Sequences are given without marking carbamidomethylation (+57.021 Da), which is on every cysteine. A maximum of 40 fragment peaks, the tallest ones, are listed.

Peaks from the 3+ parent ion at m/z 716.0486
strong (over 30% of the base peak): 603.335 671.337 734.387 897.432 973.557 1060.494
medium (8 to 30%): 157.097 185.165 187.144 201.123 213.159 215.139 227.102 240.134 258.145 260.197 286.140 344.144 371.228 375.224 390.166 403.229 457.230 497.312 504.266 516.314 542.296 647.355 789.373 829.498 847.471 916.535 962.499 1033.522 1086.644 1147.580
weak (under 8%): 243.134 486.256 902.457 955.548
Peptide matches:
- KQDVAEPEYIGSLIVEDIK [confident, 99%]
Modified residues: none | Elemental formula: C96H156N22O33 | Calculated monoisotopic mass: 2145.1205 Da | Error: +1.6 ppm | Explained intensity: 71% | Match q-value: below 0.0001 | Protein: Hsp70 family protein (FUT82_10925, A0A0B7GT10) | Residues: 47-65
Labelled peaks:
- 185.17: int IV-CO
- 201.12: int SL
- 213.16: int IV
- 227.10: int EP
- 240.13: b2-NH3
- 258.15: int IGS
- 260.20: y2
- 286.14: int DVA
- 344.14: int VED
- 371.23: int IGSL
- 375.22: y3
- 390.17: int PEY
- 457.23: int IVED
- 486.26: y4-H2O
- 504.27: y4
- 542.30: b5
- 603.34: y5
- 671.34: b6
- 829.50: y7
- 897.43: b8
- 916.54: y8
- 955.55: y9-H2O
- 973.56: y9
- 1060.49: b9
- 1086.64: y10

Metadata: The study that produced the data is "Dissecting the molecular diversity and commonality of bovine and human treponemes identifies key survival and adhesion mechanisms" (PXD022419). Recorded for this sample: organism: Treponema phagedenis; material: cell pellet. The digesting enzyme was trypsin. Data acquired on Q Exactive.